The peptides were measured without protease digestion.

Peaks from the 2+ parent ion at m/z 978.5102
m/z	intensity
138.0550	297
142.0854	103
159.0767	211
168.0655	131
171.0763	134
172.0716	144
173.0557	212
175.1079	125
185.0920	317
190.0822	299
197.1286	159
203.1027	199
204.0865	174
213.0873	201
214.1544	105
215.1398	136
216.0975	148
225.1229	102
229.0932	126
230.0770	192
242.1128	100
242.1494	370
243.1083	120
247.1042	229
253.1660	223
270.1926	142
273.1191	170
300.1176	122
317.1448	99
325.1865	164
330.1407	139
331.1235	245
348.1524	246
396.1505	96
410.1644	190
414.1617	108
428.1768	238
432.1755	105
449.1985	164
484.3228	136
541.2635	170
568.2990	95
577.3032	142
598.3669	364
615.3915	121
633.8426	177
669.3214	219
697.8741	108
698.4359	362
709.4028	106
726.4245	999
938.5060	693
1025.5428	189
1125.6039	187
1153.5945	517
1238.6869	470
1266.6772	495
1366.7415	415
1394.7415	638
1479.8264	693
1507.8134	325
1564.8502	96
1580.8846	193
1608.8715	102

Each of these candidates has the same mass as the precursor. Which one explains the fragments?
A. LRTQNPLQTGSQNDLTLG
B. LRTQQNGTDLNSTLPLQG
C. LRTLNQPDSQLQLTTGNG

C
Counting the matched b and y ions gives 1 for A, 1 for B and 18 for C.

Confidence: 99%
Annotated peaks:
- internal TG, 159.0767
- y2-H2O, 172.0716
- y2-NH3, 173.0557
- internal TT-CO, 175.1079
- internal PD-CO, 185.0920
- y2, 190.0822
- internal TL-H2O, 197.1286
- internal TT, 203.1027
- internal PD, 213.0873
- internal QL-CO, 214.1544
- internal TL, 215.1398
- internal SQ, 216.0975
- y3-H2O, 229.0932
- y3-NH3, 230.0770
- internal QL, 242.1494
- internal NQ, 243.1083
- y3, 247.1042
- b2-NH3, 253.1660
- b2, 270.1926
- internal TGN, 273.1191
- internal PDS, 300.1176
- y4-H2O, 330.1407
- y4-NH3, 331.1235
- y4, 348.1524
- internal QPDS, 428.1768
- y5-NH3, 432.1755
- y5, 449.1985
- b4, 484.3228
- internal PDSQL, 541.2635
- b10-H2O++, 568.2990
- b10++, 577.3032
- b5, 598.3669
- b11++, 633.8426
- internal PDSQLQ, 669.3214
- b12++, 697.8741
- a6, 698.4359
- b6-NH3, 709.4028
- b6, 726.4245
- b8, 938.5060
- b9, 1025.5428
- a10, 1125.6039
- b10, 1153.5945
- a11, 1238.6869
- b11, 1266.6772
- a12, 1366.7415
- b12, 1394.7415
- a13, 1479.8264
- b13, 1507.8134
- a14, 1580.8846
- b14, 1608.8715